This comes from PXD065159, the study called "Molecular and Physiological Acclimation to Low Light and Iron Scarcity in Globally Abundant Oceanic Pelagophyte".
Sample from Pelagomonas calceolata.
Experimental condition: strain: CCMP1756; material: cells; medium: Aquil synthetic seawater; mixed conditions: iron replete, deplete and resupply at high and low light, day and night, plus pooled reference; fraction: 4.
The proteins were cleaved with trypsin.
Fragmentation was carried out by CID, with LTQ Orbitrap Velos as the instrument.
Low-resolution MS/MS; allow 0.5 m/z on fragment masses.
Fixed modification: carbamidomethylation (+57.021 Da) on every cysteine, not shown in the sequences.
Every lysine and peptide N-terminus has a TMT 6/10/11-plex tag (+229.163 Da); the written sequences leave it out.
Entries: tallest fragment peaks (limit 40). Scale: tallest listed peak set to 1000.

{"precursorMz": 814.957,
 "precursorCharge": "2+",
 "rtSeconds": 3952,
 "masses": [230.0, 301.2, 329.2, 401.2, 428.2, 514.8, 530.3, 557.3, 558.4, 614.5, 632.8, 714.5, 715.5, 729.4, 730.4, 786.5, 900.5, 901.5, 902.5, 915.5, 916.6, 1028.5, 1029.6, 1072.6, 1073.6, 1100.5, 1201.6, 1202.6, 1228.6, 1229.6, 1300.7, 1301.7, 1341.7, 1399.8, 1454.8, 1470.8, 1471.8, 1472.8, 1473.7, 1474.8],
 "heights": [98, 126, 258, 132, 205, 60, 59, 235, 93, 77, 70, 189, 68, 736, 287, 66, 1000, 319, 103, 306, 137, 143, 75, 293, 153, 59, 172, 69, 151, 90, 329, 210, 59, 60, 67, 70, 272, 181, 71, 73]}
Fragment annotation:
- 301.2: a(1)
- 329.2: b(1)
- 401.2: y(3)
- 428.2: b(2)
- 530.3: y(4)
- 557.3: b(3)
- 558.4: b(3) 13C
- 614.5: b(4)
- 714.5: y(6)
- 715.5: y(6) 13C
- 729.4: b(5)
- 730.4: b(5) 13C
- 786.5: b(6)
- 900.5: y(8)
- 901.5: y(8) 13C
- 915.5: b(7)
- 916.6: b(7) 13C
- 1028.5: b(8)
- 1029.6: b(8) 13C
- 1072.6: y(10)
- 1073.6: y(10) 13C
- 1201.6: y(11)
- 1202.6: y(11) 13C
- 1228.6: b(10)
- 1229.6: b(10) 13C
- 1300.7: y(12)
- 1301.7: y(12) 13C
- 1341.7: b(11)
- 1454.8: b(12)
Best hit: VVEGDGELAELLR
P(correct): 0.99
Modified residues: only the fixed ones
Chemical formula: C68[13C]4H122N17[15N]O24
Monoisotopic mass: 1627.8984 Da
Intensity explained: 85%
Bond coverage: 12 of 12
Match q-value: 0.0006
Neutral mass: 1627.899 Da